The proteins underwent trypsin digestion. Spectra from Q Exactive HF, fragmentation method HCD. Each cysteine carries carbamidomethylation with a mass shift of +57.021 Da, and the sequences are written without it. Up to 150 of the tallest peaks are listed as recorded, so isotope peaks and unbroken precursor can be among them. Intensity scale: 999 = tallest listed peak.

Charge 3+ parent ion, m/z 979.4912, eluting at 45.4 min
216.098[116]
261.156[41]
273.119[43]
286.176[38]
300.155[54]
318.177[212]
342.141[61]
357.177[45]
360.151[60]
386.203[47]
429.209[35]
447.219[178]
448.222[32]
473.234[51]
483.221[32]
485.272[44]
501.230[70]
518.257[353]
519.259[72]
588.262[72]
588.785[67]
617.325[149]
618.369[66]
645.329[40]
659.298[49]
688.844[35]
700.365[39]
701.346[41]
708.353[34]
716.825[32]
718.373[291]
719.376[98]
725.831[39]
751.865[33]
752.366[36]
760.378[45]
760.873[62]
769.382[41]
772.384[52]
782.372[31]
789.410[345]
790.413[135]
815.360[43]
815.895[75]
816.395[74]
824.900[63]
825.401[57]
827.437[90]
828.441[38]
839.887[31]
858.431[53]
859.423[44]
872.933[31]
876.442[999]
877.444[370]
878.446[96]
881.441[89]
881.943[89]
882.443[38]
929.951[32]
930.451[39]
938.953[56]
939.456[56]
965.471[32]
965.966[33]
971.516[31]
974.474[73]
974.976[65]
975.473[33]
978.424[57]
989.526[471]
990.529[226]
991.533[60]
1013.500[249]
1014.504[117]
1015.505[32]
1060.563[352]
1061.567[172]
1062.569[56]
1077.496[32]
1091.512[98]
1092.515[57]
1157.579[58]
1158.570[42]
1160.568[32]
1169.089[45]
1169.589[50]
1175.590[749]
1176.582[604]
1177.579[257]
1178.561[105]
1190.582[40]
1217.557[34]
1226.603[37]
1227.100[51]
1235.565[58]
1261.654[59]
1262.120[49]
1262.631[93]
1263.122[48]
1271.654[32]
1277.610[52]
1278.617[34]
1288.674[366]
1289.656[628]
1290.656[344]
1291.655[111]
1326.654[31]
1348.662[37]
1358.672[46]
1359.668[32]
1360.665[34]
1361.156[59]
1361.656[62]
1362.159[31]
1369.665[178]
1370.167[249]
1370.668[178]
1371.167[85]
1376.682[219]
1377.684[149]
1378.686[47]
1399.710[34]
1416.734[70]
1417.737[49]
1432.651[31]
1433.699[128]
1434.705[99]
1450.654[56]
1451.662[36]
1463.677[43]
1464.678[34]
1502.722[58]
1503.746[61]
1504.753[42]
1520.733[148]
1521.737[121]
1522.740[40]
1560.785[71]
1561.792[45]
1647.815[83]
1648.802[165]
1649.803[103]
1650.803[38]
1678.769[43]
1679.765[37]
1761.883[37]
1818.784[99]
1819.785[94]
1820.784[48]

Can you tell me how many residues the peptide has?
The peptide has 29 residues.

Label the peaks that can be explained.
261.16 y2 +NK, 318.18 y3 +G, 447.22 y4 +E, 518.26 y5 +A, 617.33 y6 +V, 718.37 y7 +T, 789.41 y8 +A, 876.44 y9 +S, 989.53 y10 +L, 1060.56 y11 +A, 1175.59 y12 +D, 1288.67 y13 +L, 1416.73 y14 +Q, 1560.79 y16 +GS, 1647.82 y17 +S, 1169.09 y23 2+, 1226.60 y24 2+ +D, 1262.12 y25 2+ +A, 1369.67 y27 2+ +SQ, 286.18 b3 +VVS, 485.27 b5 +QA, 827.44 b8 +DAR, 1013.50 b10 +GE, 588.79 b11 2+ +Y, 1289.66 b12 +L, 645.33 b12 2+, 1376.68 b13 +S, 688.84 b13 2+, 1433.70 b14 +G, 1520.73 b15 +S, 760.87 b15 2+, 1648.80 b16 +Q, 824.90 b16 2+, 1761.88 b17 +L, 881.44 b17 2+, 938.95 b18 2+ +D, 974.47 b19 2+ +A, 1160.57 b23 2+, 429.21 y4-H2O, 501.23 y5-NH3, 700.37 y7-H2O, 701.35 y7-NH3, 772.38 y8-NH3, 386.20 y8-H2O 2+, 858.43 y9-H2O, 859.42 y9-NH3, 971.52 y10-H2O, 1157.58 y12-H2O, 1399.71 y14-NH3, 1360.67 y27-H2O 2+, 1358.67 b13-H2O, 708.35 b14-H2O 2+, 1502.72 b15-H2O, 751.87 b15-H2O 2+, 815.90 b16-H2O 2+, 929.95 b18-H2O 2+, 965.47 b19-H2O 2+, 1261.65 a12, 216.10 int SQ, 273.12 int GSQ, 300.16 int LDA, 357.18 int QLD, 360.15 int SGSQ, 448.22 y4 iso1, 519.26 y5 iso1, 719.38 y7 iso1, 752.37 b15-H2O 2+ iso1, 790.41 y8 iso1, 816.40 b16-H2O 2+ iso1, 825.40 b16 2+ iso1, 828.44 b8 iso1, 877.44 y9 iso1, 878.45 y9 iso2, 881.94 b17 2+ iso1, 882.44 b17 2+ iso2, 930.45 b18-H2O 2+ iso1, 939.46 b18 2+ iso1, 965.97 b19-H2O 2+ iso1, 974.98 b19 2+ iso1, 975.47 b19 2+ iso2, 990.53 y10 iso1, 991.53 y10 iso2, 1014.50 b10 iso1, 1015.51 b10 iso2, 1061.57 y11 iso1, 1062.57 y11 iso2, 1169.59 y23 2+ iso1, 1227.10 y24 2+ iso1, 1262.63 y25 2+ iso1, 1263.12 y25 2+ iso2, 1290.66 b12 iso1, 1291.66 b12 iso2, 1359.67 b13-H2O iso1, 1361.16 y27-H2O 2+ iso1, 1361.66 y27-H2O 2+ iso2, 1362.16 y27-H2O 2+ iso3, 1370.17 y27 2+ iso1, 1370.67 y27 2+ iso2, 1371.17 y27 2+ iso3, 1377.68 b13 iso1, 1378.69 b13 iso2, 1417.74 y14 iso1, 1434.71 b14 iso1, 1521.74 b15 iso1, 1522.74 b15 iso2, 1561.79 y16 iso1, 1649.80 b16 iso1, 1650.80 b16 iso2

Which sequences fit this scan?
VVSQADARGEYLSGSQLDALSATVAEGNK (prob. 99%)

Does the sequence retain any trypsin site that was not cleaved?
The sequence shows 1: after R8.

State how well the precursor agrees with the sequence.
The expected m/z is 979.4914, making the error -0.2 ppm.

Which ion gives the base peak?
m/z 876.442 corresponds to y9, i.e. the last 9 residues (SATVAEGNK), charge 1+.